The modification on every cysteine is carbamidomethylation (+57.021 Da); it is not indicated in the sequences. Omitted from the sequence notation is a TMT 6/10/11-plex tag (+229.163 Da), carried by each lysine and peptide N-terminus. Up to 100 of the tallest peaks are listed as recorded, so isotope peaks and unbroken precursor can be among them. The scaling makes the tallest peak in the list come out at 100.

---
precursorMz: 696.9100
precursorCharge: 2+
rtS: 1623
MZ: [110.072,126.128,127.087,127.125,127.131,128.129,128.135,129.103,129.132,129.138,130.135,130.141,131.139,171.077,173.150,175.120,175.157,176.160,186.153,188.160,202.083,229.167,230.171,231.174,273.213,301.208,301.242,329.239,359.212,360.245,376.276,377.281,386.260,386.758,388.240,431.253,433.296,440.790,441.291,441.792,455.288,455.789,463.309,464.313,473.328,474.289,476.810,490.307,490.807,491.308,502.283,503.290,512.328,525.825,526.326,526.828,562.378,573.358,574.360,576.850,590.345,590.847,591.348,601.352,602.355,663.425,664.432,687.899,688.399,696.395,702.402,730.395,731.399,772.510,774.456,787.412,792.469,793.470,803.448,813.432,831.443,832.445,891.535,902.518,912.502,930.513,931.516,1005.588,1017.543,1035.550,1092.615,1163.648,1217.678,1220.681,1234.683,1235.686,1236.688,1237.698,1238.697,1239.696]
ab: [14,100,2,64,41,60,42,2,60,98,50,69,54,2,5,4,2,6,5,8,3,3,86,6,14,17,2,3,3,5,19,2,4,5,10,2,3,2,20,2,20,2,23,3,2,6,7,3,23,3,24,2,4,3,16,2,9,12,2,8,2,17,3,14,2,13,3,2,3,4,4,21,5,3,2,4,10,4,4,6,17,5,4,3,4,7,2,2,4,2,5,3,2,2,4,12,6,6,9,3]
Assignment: ASNVETVSK
Conf.: confident, 99%
Other candidates: none in contention
Chemical formula: C54[13C]8H107N13[15N]2O20
Calculated monoisotopic mass: 1391.8026 Da
Precursor mass error: +2.1 ppm
Explained intensity: 78%
Termini: one end was not made by the enzyme
Residues whose order the peaks leave open: none
Fragment matches: 126.128 (reporter), 127.125 (reporter), 127.131 (reporter), 128.129 (reporter), 128.135 (reporter), 129.132 (reporter), 129.138 (reporter), 130.135 (reporter), 130.141 (reporter), 131.139 (reporter), 230.171 (intact tag), 231.174 (intact tag iso1), 273.213 (a1), 301.208 (b1), 360.245 (a2), 376.276 (y1), 377.281 (y1 iso1), 388.240 (b2), 463.309 (y2), 464.313 (y2 iso1), 474.289 (a3), 502.283 (b3), 503.290 (b3 iso1), 562.378 (y3), 573.358 (a4), 574.360 (a4 iso1), 601.352 (b4), 602.355 (b4 iso1), 663.425 (y4), 664.432 (y4 iso1), 687.899 (p-H2O++), 688.399 (p-NH3++), 702.402 (a5), 730.395 (b5), 731.399 (b5 iso1), 774.456 (y5-H2O), 792.469 (y5), 793.470 (y5 iso1), 803.448 (a6), 813.432 (b6-H2O), 831.443 (b6), 832.445 (b6 iso1), 891.535 (y6), 902.518 (a7), 912.502 (b7-H2O), 930.513 (b7), 931.516 (b7 iso1), 1005.588 (y7), 1017.543 (b8), 1092.615 (y8)

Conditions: Sample: Mus musculus. Conditions of this sample: material: skeletal muscle. Proteins were proteolysed with trypsin. For these measurements the instrument was Q Exactive HF.